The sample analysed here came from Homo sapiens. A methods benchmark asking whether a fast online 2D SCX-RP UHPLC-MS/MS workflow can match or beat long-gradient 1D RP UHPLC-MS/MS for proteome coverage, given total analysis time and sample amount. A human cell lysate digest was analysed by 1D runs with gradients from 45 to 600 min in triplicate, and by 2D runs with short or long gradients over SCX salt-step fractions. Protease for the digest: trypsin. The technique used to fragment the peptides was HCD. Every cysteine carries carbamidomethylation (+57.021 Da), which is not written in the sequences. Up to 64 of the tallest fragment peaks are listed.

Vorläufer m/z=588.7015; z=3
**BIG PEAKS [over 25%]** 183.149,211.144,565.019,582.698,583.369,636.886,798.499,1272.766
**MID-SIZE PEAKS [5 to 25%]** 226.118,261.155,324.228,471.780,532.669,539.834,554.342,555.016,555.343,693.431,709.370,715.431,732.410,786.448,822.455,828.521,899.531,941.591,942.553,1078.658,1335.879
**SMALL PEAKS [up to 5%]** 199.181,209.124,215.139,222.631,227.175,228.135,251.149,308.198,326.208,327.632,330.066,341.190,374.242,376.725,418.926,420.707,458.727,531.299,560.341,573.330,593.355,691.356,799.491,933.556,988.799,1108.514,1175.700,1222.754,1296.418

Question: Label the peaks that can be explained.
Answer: internal PI-CO (183.15); internal IL-CO (199.18); internal PI (211.14); internal IL (227.18); internal LN (228.14); internal HL (251.15); y2 (261.16); internal PPI (308.20); internal PIL (324.23); y3 (374.24); y14+++ (532.67); y9++ (539.83); y15+++ (565.02); precursor-H2O+++ (582.70); y11++ (636.89); y12++ (693.43); y6 (715.43); y14++ (798.50); y7 (828.52); y8 (941.59); y9 (1078.66); y10 (1175.70); y11 (1272.77)

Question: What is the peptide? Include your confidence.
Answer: APPILPPHLLQ[Deamidated]VILNK
Confidence: 99%
Could also be: none